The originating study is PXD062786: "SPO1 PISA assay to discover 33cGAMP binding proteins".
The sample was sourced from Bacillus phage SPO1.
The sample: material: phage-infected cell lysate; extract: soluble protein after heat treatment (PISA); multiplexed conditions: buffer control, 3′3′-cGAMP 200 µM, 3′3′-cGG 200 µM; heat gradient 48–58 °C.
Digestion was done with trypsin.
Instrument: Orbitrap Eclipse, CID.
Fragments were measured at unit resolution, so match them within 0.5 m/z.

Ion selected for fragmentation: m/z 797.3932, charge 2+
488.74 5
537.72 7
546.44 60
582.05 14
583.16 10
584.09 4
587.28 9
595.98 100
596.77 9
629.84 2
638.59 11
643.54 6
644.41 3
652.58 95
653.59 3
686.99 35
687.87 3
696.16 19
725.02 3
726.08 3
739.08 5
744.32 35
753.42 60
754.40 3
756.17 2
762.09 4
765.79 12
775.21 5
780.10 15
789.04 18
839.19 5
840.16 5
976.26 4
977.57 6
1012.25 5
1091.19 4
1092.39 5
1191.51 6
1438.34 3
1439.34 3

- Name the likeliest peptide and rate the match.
  * [+304.2071]-YDAANHDVISNA (95%)

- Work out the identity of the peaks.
  546.44 is b7^2, 595.98 is b8^2, 652.58 is b9^2, 696.16 is b10^2, 686.99 is b10-H2O^2, 587.28 is b8-NH3^2 or b8-H2O^2